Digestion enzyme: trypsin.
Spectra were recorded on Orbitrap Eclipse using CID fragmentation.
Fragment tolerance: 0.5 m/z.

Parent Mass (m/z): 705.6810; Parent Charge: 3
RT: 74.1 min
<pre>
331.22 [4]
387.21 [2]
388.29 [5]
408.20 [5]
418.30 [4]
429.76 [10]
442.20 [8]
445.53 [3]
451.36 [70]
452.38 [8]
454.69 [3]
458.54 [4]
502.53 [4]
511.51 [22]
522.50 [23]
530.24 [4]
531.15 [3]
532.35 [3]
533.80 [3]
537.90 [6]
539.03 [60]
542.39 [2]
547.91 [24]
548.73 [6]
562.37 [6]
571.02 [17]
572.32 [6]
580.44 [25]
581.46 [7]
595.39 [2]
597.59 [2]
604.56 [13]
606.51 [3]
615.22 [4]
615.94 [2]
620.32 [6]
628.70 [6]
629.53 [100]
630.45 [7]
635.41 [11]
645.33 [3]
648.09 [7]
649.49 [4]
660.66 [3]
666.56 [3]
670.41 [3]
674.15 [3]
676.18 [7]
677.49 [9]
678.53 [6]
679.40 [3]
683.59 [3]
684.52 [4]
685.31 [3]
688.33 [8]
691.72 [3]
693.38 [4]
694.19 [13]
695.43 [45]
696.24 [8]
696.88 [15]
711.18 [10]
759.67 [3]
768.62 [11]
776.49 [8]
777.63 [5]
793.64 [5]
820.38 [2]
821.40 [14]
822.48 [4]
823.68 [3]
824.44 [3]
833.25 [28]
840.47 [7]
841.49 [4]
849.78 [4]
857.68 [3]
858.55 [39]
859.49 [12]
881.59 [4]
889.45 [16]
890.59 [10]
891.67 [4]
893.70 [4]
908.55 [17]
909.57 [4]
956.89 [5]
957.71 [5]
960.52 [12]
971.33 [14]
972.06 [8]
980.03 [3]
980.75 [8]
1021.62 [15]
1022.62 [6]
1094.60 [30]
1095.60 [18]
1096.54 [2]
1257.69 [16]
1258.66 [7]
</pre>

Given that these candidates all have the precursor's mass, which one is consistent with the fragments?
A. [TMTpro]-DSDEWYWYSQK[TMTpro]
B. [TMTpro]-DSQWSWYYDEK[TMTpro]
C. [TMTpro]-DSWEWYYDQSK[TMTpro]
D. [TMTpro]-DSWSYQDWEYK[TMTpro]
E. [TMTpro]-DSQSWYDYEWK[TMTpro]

Option: B; peptide: [TMTpro]-DSQWSWYYDEK[TMTpro]. b and y ions matched in the spectrum: 2 for A, 14 for B, 5 for C, 3 for D and 6 for E.

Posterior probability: 99%
Interpreted peaks: y1 at 451.36, y2 at 580.44, y3 at 695.43, y4 at 858.55, y4++ at 429.76, y5 at 1021.62, y5++ at 511.51, y6++ at 604.56, b3 at 635.41, b4 at 821.40, b5 at 908.55, b6 at 1094.60, b6++ at 547.91, b7 at 1257.69, b7++ at 629.53, b8++ at 711.18, b9++ at 768.62, b10++ at 833.25, y3-H2O at 677.49, b6-H2O++ at 539.03, y1 13C at 452.38, y2 13C at 581.46, y3 13C at 696.24, b4 13C at 822.48, y4 13C at 859.49, b5 13C at 909.57, y5 13C at 1022.62, b6 13C at 1095.60, b7 13C at 1258.66